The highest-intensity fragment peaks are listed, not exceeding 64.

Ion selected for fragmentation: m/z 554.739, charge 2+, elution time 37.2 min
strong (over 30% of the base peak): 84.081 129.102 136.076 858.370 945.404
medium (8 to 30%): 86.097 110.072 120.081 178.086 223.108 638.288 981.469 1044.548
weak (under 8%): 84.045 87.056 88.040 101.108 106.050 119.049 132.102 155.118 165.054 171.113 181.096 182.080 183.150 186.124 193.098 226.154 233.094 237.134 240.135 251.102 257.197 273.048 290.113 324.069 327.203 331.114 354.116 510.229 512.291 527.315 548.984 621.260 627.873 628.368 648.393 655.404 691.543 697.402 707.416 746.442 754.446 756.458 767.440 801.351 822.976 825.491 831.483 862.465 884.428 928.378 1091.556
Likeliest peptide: YSGYQRDGY
Posterior probability: 0.99
Other possibilities: none
Modifications: none; Share of listed intensity explained: 41%; Bond coverage: 6 of 8
Assignments:
- 182.080: y1
- 510.229: y4
- 638.288: y5
- 801.351: y6
- 858.370: y7
- 945.404: y8
- 251.102: b2
- 621.260: y5-17
- 928.378: y8-17
- 233.094: b2-18
- 290.113: b3-18
- 223.108: a2
- 84.045: imm. Q-17
- 88.040: imm. D
- 136.076: imm. Y

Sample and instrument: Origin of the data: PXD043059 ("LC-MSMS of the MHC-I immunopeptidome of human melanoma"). The biological material was derived from Homo sapiens. Sample conditions: extract: MHC class I immunoprecipitated peptides. Digestion enzyme: none used. Mass spectrometer used: orbitrap.